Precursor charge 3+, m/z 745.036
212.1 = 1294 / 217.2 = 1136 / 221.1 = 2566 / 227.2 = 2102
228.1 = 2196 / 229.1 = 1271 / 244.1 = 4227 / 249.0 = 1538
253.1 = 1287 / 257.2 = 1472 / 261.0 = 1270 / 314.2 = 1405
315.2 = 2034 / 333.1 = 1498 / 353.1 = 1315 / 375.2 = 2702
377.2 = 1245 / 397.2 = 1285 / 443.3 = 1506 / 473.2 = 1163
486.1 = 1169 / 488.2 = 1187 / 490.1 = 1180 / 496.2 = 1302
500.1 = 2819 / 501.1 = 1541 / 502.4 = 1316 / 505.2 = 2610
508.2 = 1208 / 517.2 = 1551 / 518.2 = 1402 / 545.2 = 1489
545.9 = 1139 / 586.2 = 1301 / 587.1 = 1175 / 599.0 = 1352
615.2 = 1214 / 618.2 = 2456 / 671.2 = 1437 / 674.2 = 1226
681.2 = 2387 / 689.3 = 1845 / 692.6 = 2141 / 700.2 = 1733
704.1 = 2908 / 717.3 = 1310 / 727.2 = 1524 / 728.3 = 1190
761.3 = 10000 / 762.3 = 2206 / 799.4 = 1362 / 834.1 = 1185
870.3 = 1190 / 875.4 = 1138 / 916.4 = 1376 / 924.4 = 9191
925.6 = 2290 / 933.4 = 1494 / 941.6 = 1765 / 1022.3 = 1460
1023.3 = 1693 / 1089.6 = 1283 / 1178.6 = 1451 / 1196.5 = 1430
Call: TFQQLASGFDTIYGGFGQAPK
Assignment confidence: 0.99
Elemental formula: C103H149N25O31
Cleavages seen: 12 of 20
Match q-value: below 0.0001
Order not shown by the fragments: T1-F2, S7-T11, G14-F16, P20-K21
Annotation:
a2: 221.1
y2: 244.1
b2: 249.0
y3: 315.2
b3: 377.2
y4: 443.3
y5: 500.1
b4: 505.2
b5: 618.2
b6: 689.3
y8: 761.3
y8 13C: 762.3
y9: 924.4
y9 13C: 925.6
b11: 1196.5

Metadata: Biological source: Bacillus subtilis subsp. subtilis NCIB 3610 = ATCC 6051 = DSM 10. Sample conditions: strain: NCIB 3610; material: pellicle biofilm cells; time: 28 h. The protease used was trypsin. How were the ions fragmented? By HCD. Fragment masses are of low resolution, good to about 0.5 m/z.